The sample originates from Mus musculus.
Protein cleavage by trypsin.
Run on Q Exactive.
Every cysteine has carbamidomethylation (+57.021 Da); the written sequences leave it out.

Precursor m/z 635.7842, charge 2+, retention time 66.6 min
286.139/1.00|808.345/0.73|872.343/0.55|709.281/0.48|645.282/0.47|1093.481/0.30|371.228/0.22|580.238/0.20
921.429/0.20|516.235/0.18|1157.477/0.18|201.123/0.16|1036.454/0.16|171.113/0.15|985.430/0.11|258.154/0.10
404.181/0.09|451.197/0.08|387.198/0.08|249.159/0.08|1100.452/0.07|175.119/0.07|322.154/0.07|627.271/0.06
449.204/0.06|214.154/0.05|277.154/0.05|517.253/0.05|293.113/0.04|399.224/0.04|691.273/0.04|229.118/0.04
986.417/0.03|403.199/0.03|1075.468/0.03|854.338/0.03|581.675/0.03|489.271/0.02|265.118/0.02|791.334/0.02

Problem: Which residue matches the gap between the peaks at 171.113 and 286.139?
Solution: The residue mass of aspartate (D) is 115.027, which matches the gap of 115.026.

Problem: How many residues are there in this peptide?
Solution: Residue count: 10.

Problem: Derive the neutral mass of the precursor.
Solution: 1269.554 Da, from (m/z − 1.00728) × 2.

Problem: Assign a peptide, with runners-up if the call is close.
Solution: LGDLYEEEM[+15.9949]R
Confidence: 99%

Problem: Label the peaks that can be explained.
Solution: 171.113 [b2]; 175.119 [y1]; 201.123 [int DL-CO]; 229.118 [int DL]; 249.159 [int LY-CO]; 258.154 [y2-CH4SO]; 265.118 [int YE-CO]; 277.154 [int LY]; 286.139 [b3]; 293.113 [int YE]; 322.154 [y2]; 371.228 [a4]; 387.198 [y3-CH4SO]; 399.224 [b4]; 449.204 [int GDLY]; 451.197 [y3]; 580.238 [y4]; 627.271 [parent-NH3^2]; 645.282 [y5-CH4SO]; 691.273 [y5-H2O]; 709.281 [y5]; 808.345 [y6-CH4SO]; 854.338 [y6-H2O]; 872.343 [y6]; 921.429 [y7-CH4SO]; 985.430 [y7]; 1036.454 [y8-CH4SO]; 1093.481 [y9-CH4SO]; 1100.452 [y8]; 1157.477 [y9]

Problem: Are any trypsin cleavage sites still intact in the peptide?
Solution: Count: 0.

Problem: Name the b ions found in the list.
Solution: b2, b3 and b4.

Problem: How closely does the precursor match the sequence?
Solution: Theory gives m/z 635.7846; the error is then -0.7 ppm.